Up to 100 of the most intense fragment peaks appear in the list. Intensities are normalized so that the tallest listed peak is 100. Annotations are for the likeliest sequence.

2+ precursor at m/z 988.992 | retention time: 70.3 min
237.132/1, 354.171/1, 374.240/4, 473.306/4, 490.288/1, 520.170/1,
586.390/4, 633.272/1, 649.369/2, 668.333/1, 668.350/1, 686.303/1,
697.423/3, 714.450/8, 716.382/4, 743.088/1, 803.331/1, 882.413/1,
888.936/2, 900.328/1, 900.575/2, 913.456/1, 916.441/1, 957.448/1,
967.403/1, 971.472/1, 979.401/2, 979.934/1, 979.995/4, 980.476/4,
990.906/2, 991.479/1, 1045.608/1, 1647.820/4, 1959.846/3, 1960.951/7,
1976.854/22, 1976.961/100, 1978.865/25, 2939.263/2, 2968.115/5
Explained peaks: y3 +NLK = 374.240, y4 +V = 473.306, y5 +I = 586.390, y6 +Q = 714.450, y9 +M[Oxidation]AI = 1045.608, y14 = 1647.820, y15++ +E = 888.936, b6 = 686.303, y6-NH3 = 697.423, precursor-H2O++ = 979.995, precursor-NH3++ = 980.476
Match: SLENNQDMM[Oxidation]AIQIVNLK, fairly high
PTMs: oxidation on M9 | Molecular formula: C82H141N23O29S2 | Calculated mass: 1975.9707 Da | Bond coverage: 8 of 16 | Order not shown by the fragments: S1-L2, N4-Q6, D7-M8, M9-I11, N15-K17

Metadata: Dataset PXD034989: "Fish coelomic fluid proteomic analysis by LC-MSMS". The digesting enzyme was trypsin. For these measurements the instrument was timsTOF Pro.